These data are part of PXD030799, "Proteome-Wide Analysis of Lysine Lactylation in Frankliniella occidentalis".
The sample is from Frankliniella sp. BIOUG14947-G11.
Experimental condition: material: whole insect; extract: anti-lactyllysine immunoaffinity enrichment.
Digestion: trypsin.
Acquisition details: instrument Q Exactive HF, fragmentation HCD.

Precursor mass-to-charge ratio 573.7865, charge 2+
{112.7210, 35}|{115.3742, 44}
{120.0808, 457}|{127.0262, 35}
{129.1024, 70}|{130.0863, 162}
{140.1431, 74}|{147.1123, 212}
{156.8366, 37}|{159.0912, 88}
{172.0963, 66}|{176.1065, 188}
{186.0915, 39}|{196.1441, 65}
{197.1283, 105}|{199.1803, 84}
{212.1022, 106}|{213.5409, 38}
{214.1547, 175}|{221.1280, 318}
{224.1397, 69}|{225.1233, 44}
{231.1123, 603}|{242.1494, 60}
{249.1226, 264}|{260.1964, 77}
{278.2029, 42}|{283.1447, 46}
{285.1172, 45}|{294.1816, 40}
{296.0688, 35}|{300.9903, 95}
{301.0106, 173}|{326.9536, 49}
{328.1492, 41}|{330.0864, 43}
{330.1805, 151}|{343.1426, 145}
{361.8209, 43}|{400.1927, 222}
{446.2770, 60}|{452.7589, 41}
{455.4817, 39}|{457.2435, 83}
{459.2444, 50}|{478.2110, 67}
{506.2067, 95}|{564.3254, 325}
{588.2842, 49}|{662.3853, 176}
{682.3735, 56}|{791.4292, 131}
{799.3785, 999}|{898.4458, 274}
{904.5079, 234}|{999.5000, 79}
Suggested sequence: FTVPNMYFK
Match confidence: very high, 99%
Competing matches: none in contention
Modifications: none | Theoretical neutral mass: 1145.5580 Da | Bond coverage: 7 of 8 | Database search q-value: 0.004 | Protein match: Allergen Cr-PI-like (LOC113214392, A0A6J1TCU3) | Protein positions: 686-694 | Measured neutral mass: 1145.558 Da
Peak annotations: [(147.1123, "y1"), (294.1816, "y2"), (457.2435, "y3"), (588.2842, "y4"), (799.3785, "y6"), (400.1927, "y6++"), (898.4458, "y7"), (999.5000, "y8"), (249.1226, "b2"), (129.1024, "y1-H2O"), (130.0863, "y1-NH3"), (231.1123, "b2-H2O"), (330.1805, "b3-H2O"), (221.1280, "a2"), (197.1283, "int VP"), (212.1022, "int PN"), (343.1426, "int PNM"), (506.2067, "int PNMY"), (120.0808, "immonium F")]